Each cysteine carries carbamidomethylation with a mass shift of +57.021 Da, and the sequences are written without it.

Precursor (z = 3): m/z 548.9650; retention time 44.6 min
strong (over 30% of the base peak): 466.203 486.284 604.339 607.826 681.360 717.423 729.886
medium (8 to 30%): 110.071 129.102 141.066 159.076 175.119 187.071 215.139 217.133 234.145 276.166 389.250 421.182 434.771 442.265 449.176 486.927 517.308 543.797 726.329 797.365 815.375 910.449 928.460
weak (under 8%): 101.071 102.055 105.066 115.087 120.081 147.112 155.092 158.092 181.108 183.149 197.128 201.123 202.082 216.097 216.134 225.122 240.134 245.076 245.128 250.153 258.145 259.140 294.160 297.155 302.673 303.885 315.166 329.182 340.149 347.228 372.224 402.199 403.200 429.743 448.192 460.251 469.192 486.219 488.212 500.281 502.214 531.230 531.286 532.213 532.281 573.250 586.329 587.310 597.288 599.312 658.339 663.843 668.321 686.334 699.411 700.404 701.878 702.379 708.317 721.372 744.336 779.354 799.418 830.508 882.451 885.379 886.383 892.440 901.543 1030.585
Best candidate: Q(+0.98)LDEKEALISQLTR (0.98)
Elemental formula: C70H121N19O26 | Theoretical neutral mass: 1643.8730 Da | Error: +0.1 ppm | Matched intensity: 38% | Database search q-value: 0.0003 | Protein match: Myosin-7 (MYH7, P12883) | Protein positions: 1290-1303
Assignments: {"101.07": "immonium Q", "102.06": "a1", "158.09": "y1-NH3", "175.12": "y1", "215.14": "a2", "225.12": "b2-H2O", "250.15": "y4-H2O^2+", "259.14": "y2-NH3", "276.17": "y2", "294.16": "y5-NH3^2+", "302.67": "y5^2+", "329.18": "KEA internal", "340.15": "b3-H2O", "372.22": "y3-NH3", "389.25": "y3", "442.27": "y8-H2O^2+", "469.19": "b4-H2O", "500.28": "y4-NH3", "502.21": "DEKE internal", "517.31": "y4", "586.33": "y5-H2O", "587.31": "y5-NH3", "597.29": "b5-H2O", "604.34": "y5", "699.41": "y6-H2O", "700.40": "y6-NH3", "701.88": "y12^2+", "717.42": "y6", "726.33": "b6-H2O", "744.34": "b6", "797.37": "b7-H2O", "815.38": "b7", "830.51": "y7", "901.54": "y8", "910.45": "b8-H2O", "928.46": "b8", "1030.59": "y9"}

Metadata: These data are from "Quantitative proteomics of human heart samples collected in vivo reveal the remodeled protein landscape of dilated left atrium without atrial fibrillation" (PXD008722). The sample is from Homo sapiens. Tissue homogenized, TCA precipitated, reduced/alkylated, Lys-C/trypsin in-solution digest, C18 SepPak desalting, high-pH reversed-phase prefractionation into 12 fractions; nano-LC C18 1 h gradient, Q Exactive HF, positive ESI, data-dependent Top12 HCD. Proteins were proteolysed with trypsin. For these spectra the fragmentation method was HCD.